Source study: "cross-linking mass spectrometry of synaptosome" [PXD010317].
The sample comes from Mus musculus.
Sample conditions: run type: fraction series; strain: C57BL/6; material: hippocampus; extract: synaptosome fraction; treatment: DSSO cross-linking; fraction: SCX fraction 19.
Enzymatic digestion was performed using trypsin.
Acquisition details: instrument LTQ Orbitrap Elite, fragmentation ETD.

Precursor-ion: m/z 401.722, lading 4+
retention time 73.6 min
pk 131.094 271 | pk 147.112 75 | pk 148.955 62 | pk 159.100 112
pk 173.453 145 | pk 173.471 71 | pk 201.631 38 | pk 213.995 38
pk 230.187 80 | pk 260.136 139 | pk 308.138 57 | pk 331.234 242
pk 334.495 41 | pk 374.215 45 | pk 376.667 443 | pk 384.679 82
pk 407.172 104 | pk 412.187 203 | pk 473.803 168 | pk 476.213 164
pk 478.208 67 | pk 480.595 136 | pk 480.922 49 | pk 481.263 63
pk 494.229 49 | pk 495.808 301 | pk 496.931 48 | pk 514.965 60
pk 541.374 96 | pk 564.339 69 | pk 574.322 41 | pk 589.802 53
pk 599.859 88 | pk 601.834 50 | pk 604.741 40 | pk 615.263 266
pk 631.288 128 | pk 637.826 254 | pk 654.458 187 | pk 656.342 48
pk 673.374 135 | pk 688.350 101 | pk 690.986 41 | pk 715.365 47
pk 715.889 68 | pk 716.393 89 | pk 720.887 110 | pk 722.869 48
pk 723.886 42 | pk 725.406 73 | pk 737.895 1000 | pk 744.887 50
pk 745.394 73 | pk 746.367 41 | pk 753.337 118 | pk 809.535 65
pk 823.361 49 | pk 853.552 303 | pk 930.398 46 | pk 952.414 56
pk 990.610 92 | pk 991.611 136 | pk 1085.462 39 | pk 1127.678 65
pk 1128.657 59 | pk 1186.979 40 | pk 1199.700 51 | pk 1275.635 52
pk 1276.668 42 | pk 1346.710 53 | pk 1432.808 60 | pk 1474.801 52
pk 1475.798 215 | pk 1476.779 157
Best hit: VLTLPLQAHHAM(+15.99)EK
Assignment confidence: 99%
PTMs: oxidation on M12 | Elemental formula: C71H118N20O20S | Monoisotopic mass: 1602.8552 Da | Matched intensity: 64% | Source protein: Adiponectin receptor protein 1 (Adipor1, Q91VH1) | Precursor neutral mass: 1602.859 Da
Assigned peaks:
131.094,z1
147.112,y1
230.187,c2
260.136,z2
308.138,z5 2+
331.234,c3
376.667,z6 2+
407.172,z3
412.187,z7 2+
476.213,z8 2+
478.208,z4
494.229,y4
495.808,c9 2+
496.931,z13 3+
541.374,c5
564.339,c10 2+
599.859,c11 2+
615.263,z5
631.288,y5
637.826,z11 2+
654.458,c6
673.374,c12 2+
688.350,z12 2+
737.895,c13 2+
744.887,z13 2+
745.394,z13 2+ isotope
753.337,z6+H
823.361,z7
853.552,c8
990.610,c9
1127.678,c10
1474.801,c13